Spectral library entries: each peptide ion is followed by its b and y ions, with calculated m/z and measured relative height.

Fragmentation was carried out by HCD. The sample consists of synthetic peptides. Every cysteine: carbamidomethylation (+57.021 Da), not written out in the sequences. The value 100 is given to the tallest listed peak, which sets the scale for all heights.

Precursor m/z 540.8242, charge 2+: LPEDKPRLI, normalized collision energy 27
211.144 5 b2
340.187 5 b3
371.235 1 y6(2+)
418.735 2 b7(2+)
435.756 5 y7(2+)
455.214 5 b4
475.277 2 b8(2+)
484.282 100 y8(2+)
498.340 10 y4
583.309 3 b5
626.435 9 y5
741.462 8 y6
870.504 14 y7
967.557 7 y8

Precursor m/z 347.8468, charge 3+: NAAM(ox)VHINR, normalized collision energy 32
175.119 42 y1
186.087 4 b2
201.627 5 y3(2+)
270.156 88 y4(2+)
289.162 68 y2
319.690 21 y5(2+)
377.189 2 b7(2+)
393.208 17 y6(2+)
402.246 100 y3
428.727 9 y7(2+)
464.245 2 y8(2+)
539.305 95 y4
638.373 35 y5

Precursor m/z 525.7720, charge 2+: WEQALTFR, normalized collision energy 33
175.119 33 y1
316.129 14 b2
322.187 9 y2
423.235 19 y3
536.319 18 y4
607.356 44 y5
735.415 100 y6
864.457 71 y7

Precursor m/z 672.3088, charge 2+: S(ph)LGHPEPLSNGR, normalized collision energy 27
175.119 1 y1
433.215 3 y4
435.227 4 y8(2+)
475.170 23 b4
503.757 41 y9(2+)
532.268 12 y10(2+)
588.810 10 y11(2+)
643.352 19 y6
701.265 3 b6
772.395 4 y7
869.448 100 y8
1006.506 2 y9

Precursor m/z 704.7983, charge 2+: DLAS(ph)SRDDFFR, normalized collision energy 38
175.119 93 y1
229.118 24 b2
322.187 12 y2
428.209 5 y6(2+)
469.256 100 y3
471.725 31 y7(2+)
584.283 39 y4
647.285 21 y10(2+)
699.310 36 y5
825.314 8 b7

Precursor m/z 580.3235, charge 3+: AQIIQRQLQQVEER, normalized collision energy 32
175.119 5 y1
200.103 36 b2
304.162 7 y2
313.187 7 b3
433.204 3 y3
532.273 5 y4
593.320 8 y9(2+)
657.350 25 y10(2+)
660.331 8 y5
713.892 64 y11(2+)
770.434 100 y12(2+)
788.390 7 y6
834.463 1 y13(2+)
838.489 2 b7
901.474 2 y7
951.573 2 b8
1029.532 1 y8
1079.632 1 b9

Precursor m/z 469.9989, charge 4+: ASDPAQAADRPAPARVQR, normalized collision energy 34
159.076 5 b2
175.119 3 y1
274.103 1 b3
350.881 3 y9(3+)
436.581 4 y12(3+)
447.767 5 y8(2+)
479.267 11 y13(3+)
502.946 22 y14(3+)
525.818 11 y9(2+)
535.297 100 y15(3+)
568.292 1 b17(3+)
573.640 14 y16(3+)
602.650 8 y17(3+)
618.850 2 y11(2+)
654.368 4 y12(2+)
718.397 4 y13(2+)
753.916 4 y14(2+)

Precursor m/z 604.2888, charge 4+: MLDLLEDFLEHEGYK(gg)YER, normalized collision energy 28
175.119 5 y1
245.132 28 b2
304.162 5 y2
355.185 8 y4(2+)
360.159 32 b3
436.717 3 y5(2+)
465.227 2 y6(2+)
467.225 21 y3
473.243 21 b4
479.897 3 y10(3+)
528.920 6 y11(3+)
567.262 5 y12(3+)
586.327 13 b5
598.278 18 y8(2+)
610.276 4 y13(3+)
647.971 23 y14(3+)
662.799 26 y9(2+)
685.665 8 y15(3+)
709.363 7 y4
715.370 4 b6
719.341 48 y10(2+)
724.008 18 y16(3+)
761.702 12 y17(3+)
792.876 37 y11(2+)
830.396 10 b7
850.389 83 y12(2+)
872.426 2 y5
914.910 100 y13(2+)
929.448 8 y6
971.453 63 y14(2+)
977.465 3 b8
1027.995 10 y15(2+)
1058.490 6 y7
1085.508 7 y16(2+)
1195.549 3 y8

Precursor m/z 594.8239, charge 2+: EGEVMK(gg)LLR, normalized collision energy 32
175.119 28 y1
187.071 10 b2
288.203 28 y2
316.114 23 b3
387.736 18 y5(2+)
401.287 33 y3
415.182 4 b4
437.271 9 y6(2+)
501.792 4 y7(2+)
530.303 3 y8(2+)
643.425 64 y4
774.465 100 y5
873.534 42 y6
1002.576 9 y7
1059.598 7 y8

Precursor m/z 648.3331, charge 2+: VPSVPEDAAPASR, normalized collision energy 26
197.128 7 b2
284.160 23 b3
383.229 22 b4
430.241 5 y4
457.222 24 y9(2+)
501.278 2 y5
506.757 5 y10(2+)
572.315 6 y6
598.799 31 y12(2+)
687.342 4 y7
816.385 3 y8
913.437 100 y9
1012.506 3 y10
1099.538 11 y11
1196.591 1 y12

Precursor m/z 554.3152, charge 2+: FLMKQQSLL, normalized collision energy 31
132.102 47 y1
245.186 33 y2
261.160 100 b2
388.710 9 b6(2+)
392.200 12 b3
432.226 14 b7(2+)
460.277 6 y4
520.295 7 b4
588.335 10 y5
648.354 22 b5
776.412 25 b6
847.471 83 y7
863.444 66 b7
960.555 11 y8
976.528 11 b8

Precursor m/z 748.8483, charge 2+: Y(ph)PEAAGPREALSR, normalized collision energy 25
175.119 17 y1
262.151 13 y2
341.090 5 b2
375.235 6 y3
443.249 36 y8(2+)
446.272 21 y4
478.767 44 y9(2+)
514.286 100 y10(2+)
541.169 5 b4
575.315 4 y5
578.807 60 y11(2+)
612.207 22 b5
627.333 26 y12(2+)
669.228 6 b6
828.469 6 y7
885.490 20 y8
922.382 6 b8
1051.424 17 b9
1122.462 12 b10
1235.546 14 b11